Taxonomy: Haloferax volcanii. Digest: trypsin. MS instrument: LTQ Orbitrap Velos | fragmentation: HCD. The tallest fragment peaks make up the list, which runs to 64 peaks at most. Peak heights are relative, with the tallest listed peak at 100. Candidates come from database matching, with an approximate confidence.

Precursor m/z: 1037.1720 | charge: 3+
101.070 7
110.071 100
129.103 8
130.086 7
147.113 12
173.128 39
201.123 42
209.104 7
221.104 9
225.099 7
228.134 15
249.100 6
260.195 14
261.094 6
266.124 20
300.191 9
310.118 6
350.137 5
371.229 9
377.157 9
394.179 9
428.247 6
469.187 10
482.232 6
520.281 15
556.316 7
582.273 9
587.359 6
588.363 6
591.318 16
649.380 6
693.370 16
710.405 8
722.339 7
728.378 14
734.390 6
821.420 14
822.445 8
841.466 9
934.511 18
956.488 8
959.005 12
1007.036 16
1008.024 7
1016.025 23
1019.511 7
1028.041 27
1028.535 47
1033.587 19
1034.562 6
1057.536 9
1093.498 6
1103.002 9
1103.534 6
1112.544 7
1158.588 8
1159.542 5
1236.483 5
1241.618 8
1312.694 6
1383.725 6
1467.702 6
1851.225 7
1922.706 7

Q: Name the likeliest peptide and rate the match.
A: {"SLVQQHQLVYDALGDHM(ox)TTDIHAMELK": "near certain"}

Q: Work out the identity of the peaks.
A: 101.070 = imm. Q, 110.071 = imm. H, 129.103 = y1-H2O, 130.086 = y1-NH3, 147.113 = y1, 173.128 = a2, 201.123 = b2, 209.104 = int HA, 228.134 = int VQ, 260.195 = y2, 266.124 = int QH, 300.191 = b3, 350.137 = int YDA, 371.229 = y3-H2O, 428.247 = b4, 469.187 = int HAME, 520.281 = y4, 556.316 = b5, 591.318 = y5, 693.370 = b6, 728.378 = y6, 821.420 = b7, 841.466 = y7, 934.511 = b8, 956.488 = y8, 1033.587 = b9, 1057.536 = y9, 1158.588 = y10, 1241.618 = y11-CH4SO